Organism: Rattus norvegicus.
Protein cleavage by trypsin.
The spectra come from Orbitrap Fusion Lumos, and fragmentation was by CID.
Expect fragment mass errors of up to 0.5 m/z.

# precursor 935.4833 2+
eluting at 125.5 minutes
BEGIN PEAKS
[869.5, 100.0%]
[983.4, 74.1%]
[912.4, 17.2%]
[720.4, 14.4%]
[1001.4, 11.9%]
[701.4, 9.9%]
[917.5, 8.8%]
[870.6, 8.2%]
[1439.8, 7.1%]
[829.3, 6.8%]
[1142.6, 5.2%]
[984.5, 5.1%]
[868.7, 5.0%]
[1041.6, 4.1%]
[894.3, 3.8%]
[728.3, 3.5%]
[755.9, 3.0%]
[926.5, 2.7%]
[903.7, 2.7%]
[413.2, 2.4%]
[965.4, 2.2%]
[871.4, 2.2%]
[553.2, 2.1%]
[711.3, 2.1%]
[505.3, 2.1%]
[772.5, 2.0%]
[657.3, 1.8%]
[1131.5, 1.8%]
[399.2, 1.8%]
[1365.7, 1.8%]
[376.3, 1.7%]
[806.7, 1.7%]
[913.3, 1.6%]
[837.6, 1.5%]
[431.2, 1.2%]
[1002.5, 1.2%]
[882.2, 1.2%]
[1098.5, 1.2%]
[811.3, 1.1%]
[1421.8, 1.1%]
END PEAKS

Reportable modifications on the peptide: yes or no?
Yes, it is modified: acetylation on the N-terminus and a TMT 6/10/11-plex tag on K16.

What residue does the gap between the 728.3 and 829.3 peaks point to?
The spacing comes out at 101.0. That corresponds to threonine (T), residue mass 101.0.

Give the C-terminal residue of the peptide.
K, that is, lysine.

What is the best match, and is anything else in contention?
[+42.0106]-SETAPAETTAPAPVEK[+229.1629]
Est. probability: 99%
Competing matches: -

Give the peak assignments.
- 869.5: y6
- 983.4: b10-H2O
- 912.4: b9-H2O
- 720.4: y12++
- 1001.4: b10
- 701.4: y4
- 870.6: y6 isotope
- 1439.8: y12
- 829.3: b8
- 1142.6: y9
- 984.5: b10-H2O isotope
- 1041.6: y8
- 728.3: b7
- 755.9: y13++
- 926.5: parent-H2O++
- 413.2: b4-H2O
- 505.3: y2
- 772.5: y5
- 1365.7: b14
- 376.3: y1
- 1002.5: b10 isotope
- 1098.5: b11
- 811.3: b8-H2O
- 1421.8: y12-H2O

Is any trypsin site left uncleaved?
No missed cleavages.

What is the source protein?
Histone H1.5 (H1-5, D3ZBN0), residues 2 to 17.